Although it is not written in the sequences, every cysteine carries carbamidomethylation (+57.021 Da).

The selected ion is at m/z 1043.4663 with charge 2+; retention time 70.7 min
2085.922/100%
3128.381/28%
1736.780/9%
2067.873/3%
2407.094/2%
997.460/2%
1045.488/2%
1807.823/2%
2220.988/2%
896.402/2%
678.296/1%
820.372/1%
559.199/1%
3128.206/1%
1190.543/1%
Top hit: MFAPHNDYITFACQWGK
Chance of being right: 0.90
Alternative assignments: n/a
Modifications: only the fixed ones
Elemental formula: C96H132N24O25S2
Share of listed intensity explained: 75%
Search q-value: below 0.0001
Measured neutral mass: 2084.918 Da
Peaks accounted for:
2085.922/100% prec+
3128.381/28% unknown
1736.780/9% y14+
2067.873/3% unknown
2407.094/2% unknown
997.460/2% y8+
1045.488/2% unknown
1807.823/2% y15+
2220.988/2% unknown
896.402/2% y7+
678.296/1% y5+
820.372/1% y13++
559.199/1% unknown
3128.206/1% unknown
1190.543/1% b10+

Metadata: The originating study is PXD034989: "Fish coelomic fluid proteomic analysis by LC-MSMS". Proteins were proteolysed with trypsin. The mass spectrometer was timsTOF Pro.